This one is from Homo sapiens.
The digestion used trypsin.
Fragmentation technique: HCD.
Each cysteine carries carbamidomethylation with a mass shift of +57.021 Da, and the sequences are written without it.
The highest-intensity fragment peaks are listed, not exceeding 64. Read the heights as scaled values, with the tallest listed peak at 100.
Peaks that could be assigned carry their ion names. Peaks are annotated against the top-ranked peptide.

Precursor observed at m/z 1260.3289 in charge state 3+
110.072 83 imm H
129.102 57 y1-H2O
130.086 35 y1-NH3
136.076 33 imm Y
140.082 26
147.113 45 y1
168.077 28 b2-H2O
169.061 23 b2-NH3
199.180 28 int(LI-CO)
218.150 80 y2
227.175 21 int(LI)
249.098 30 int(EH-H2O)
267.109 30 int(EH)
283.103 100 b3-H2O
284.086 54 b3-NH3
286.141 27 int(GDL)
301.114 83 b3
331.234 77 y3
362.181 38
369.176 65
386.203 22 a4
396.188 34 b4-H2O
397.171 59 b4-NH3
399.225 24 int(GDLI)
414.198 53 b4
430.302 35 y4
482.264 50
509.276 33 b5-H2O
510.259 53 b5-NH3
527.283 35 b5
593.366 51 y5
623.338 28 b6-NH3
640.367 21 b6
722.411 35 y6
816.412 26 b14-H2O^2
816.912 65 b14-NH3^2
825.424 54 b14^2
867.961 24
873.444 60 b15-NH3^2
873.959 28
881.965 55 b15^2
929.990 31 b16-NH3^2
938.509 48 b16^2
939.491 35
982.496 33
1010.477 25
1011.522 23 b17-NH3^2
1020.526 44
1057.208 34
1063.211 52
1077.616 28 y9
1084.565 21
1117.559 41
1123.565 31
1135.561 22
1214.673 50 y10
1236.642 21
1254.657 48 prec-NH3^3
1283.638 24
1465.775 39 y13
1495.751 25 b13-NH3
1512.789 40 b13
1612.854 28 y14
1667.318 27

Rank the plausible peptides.
QGDLIIINSSRWEHLIYQFGGHHELIEYVIAK
Probability correct: 99%

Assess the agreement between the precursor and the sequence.
The m/z should be 1260.3283 in theory, so the error is +0.5 ppm.